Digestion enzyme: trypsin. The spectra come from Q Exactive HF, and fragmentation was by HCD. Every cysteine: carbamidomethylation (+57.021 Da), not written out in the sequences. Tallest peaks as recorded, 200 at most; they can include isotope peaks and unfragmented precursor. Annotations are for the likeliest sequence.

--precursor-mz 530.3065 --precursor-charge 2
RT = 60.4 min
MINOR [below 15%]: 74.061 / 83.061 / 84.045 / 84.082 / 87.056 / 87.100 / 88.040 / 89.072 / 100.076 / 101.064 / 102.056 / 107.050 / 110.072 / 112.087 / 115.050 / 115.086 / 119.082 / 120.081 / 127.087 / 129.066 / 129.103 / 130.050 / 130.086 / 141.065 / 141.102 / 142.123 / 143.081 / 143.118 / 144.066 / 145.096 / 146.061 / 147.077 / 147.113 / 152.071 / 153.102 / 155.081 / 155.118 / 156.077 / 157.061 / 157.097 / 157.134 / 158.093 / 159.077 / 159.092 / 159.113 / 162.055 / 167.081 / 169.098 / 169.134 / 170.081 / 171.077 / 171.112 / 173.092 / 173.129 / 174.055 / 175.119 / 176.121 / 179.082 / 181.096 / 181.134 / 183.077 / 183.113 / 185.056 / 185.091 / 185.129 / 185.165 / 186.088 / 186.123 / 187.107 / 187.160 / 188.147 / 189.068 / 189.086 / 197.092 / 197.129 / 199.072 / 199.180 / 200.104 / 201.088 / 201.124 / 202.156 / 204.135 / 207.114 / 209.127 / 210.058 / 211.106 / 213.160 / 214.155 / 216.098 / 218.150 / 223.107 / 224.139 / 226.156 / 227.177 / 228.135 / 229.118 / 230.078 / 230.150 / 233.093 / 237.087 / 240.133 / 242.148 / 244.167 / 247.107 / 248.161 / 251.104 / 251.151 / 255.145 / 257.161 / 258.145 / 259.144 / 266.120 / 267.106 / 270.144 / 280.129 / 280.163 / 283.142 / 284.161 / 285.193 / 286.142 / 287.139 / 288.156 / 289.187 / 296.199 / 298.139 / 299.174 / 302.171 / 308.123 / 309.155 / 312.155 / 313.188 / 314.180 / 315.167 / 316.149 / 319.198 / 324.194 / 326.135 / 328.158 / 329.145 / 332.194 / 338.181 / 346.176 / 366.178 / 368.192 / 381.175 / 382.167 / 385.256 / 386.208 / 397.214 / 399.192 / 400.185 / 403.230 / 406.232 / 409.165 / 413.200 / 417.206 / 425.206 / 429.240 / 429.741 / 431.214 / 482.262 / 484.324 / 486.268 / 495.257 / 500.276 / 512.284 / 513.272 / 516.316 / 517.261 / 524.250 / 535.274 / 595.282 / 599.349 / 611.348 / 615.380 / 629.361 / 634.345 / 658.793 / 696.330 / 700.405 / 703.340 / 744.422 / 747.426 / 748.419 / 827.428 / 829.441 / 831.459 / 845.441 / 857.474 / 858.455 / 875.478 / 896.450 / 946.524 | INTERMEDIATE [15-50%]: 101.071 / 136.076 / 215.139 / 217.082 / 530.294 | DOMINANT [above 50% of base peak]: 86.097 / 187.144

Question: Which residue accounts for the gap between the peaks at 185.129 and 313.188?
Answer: They sit 128.059 apart, and that matches glutamine (Q) (residue mass 128.059).

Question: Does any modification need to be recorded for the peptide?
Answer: The answer is no.

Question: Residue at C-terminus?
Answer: It is lysine (K).

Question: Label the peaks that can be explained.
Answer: y1 147.11, y2 248.16, y3 319.20, y4 406.23, y5 535.27, y6 634.35, y7 747.43, y8 875.48, y9 946.52, b2 185.13, b3 313.19, y1-H2O 129.10, y1-NH3 130.09, y2-H2O 230.15, y3-NH3 302.17, y5-H2O 517.26, y8-H2O 857.47, y8-NH3 858.46, y8-H2O 2+ 429.24, a2 157.13, a3 285.19, int VES-H2O 298.14, int VES 316.15, imm. T 74.06, imm. E-H2O 84.05, imm. K-NH3 84.08, imm. L/I 86.10, imm. Q 101.07, imm. E 102.06, imm. L/I isotope 87.10, y8-H2O 2+ isotope 429.74

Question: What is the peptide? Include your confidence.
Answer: LAQLVESATK, 0.99

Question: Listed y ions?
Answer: y1, y2, y3, y4, y5, y6, y7, y8 and y9.

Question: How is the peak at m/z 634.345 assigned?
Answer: mz=634.345; ion=y6; description=the last 6 residues (VESATK), charge 1+

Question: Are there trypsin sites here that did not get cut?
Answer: Missed cleavages: none.